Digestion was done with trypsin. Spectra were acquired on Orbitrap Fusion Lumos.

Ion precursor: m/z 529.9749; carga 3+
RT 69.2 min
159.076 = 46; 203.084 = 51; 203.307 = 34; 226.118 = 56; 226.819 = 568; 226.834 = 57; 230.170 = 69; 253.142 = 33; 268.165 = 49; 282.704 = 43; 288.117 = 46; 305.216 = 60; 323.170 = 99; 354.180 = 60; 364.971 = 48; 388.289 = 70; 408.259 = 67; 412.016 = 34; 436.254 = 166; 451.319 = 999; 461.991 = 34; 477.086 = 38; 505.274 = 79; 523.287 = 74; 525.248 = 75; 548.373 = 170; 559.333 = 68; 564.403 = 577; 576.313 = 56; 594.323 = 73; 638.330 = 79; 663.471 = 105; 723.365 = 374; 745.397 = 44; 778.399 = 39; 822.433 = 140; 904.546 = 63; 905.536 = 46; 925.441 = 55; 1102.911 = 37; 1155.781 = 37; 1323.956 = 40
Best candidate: MAPPQISAEVLK[TMTpro] [0.99]
Modified residues: a TMTpro tag on K12; Formula: C65[13C]7H123N15[15N]2O20S; Precursor mass error: +0.1 ppm; Cleavages seen: 6 of 11; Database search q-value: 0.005; Order not shown by the fragments: M1-A2, P3-Q5, S7-E9
Peak identities: 159.076 -> int(SA) | 203.084 -> b2 | 226.118 -> int(PQ) | 282.704 -> y2²⁺ | 288.117 -> int(SAE) | 305.216 -> cleaved tag | 323.170 -> int(PPQ) | 436.254 -> int(PPQI) | 451.319 -> y1 | 523.287 -> int(PPQIS) | 525.248 -> b5 | 564.403 -> y2 | 594.323 -> int(PPQISA) | 638.330 -> b6 | 663.471 -> y3 | 925.441 -> b9